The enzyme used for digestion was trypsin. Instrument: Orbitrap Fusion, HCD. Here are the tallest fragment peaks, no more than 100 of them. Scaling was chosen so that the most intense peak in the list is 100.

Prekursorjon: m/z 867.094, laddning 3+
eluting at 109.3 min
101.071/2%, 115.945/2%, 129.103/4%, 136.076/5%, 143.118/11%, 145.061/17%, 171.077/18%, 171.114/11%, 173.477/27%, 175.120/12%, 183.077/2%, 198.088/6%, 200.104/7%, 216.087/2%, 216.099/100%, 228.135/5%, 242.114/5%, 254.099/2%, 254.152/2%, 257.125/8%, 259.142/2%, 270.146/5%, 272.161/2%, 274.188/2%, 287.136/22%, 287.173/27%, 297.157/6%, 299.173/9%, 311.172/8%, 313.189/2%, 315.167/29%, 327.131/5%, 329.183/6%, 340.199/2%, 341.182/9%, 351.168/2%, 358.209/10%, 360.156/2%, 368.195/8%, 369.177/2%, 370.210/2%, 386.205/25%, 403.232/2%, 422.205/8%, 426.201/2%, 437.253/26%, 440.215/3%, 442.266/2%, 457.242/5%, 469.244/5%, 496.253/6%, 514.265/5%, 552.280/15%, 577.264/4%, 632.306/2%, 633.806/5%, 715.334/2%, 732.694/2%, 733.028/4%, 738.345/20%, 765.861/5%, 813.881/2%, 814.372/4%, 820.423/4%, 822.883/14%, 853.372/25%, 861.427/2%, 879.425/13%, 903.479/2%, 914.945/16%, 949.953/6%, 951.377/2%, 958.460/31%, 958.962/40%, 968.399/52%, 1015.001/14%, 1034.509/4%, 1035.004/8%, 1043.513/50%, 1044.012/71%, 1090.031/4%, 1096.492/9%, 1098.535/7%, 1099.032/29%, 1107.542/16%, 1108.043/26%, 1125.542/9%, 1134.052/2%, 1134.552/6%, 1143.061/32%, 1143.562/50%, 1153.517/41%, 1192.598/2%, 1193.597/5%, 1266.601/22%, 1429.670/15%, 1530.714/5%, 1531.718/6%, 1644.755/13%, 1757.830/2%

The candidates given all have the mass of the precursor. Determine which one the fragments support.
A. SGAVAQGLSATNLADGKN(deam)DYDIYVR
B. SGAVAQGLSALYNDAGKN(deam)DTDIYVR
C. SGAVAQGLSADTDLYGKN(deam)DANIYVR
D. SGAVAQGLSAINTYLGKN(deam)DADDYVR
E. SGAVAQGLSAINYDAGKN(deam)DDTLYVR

Selected: D, SGAVAQGLSAINTYLGKN(deam)DADDYVR. Matched fragment ions of the b and y series: 19 for A, 19 for B, 17 for C, 32 for D and 21 for E.

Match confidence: 0.99
Fragment assignments:
ion	m/z
b3	216.10
y19++ iso1	1044.01
y8	968.40
y19++	1043.51
y21++ iso1	1143.56
y10	1153.52
y17++ iso1	958.96
y21++	1143.06
y17++	958.46
y20-NH3++	1099.03
b4	315.17
a4	287.17
y20++ iso1	1108.04
y3	437.25
y7	853.37
b5	386.21
y11	1266.60
y6	738.35
b2	145.06
y16++	914.95
y20++	1107.54
y12	1429.67
y4	552.28
y18++	1015.00
y14++	822.88
y15++	879.43
y14	1644.76
y1	175.12
internal-AV	171.11
internal-AV-CO	143.12
a5	358.21
y9	1096.49
internal-VAQ	299.17
internal-AQG	257.13
internal-INT-H2O	311.17
b5-H2O	368.20
y19-NH3++	1035.00
internal-AQ	200.10
y20-H2O++	1098.54
b3-H2O	198.09
b6-H2O	496.25
y21-NH3++	1134.55
b4-H2O	297.16
internal-INT	329.18
y17-NH3++	949.95
y13 iso1	1531.72
y11++	633.81
y13	1530.71
imm. Y	136.08
b6	514.27
internal-IN	228.14
y13++	765.86
y14-NH3++	814.37
y19-H2O++	1034.51
y10++	577.26
y12++	715.33
y8-NH3	951.38
y15	1757.83
imm. Q	101.07
internal-AVAQ	370.21
y21-H2O++	1134.05
y2	274.19
internal-LSA-H2O	254.15
internal-LSA	272.16
y22++	1192.60
y14-H2O++	813.88
precursor-NH3+++	861.43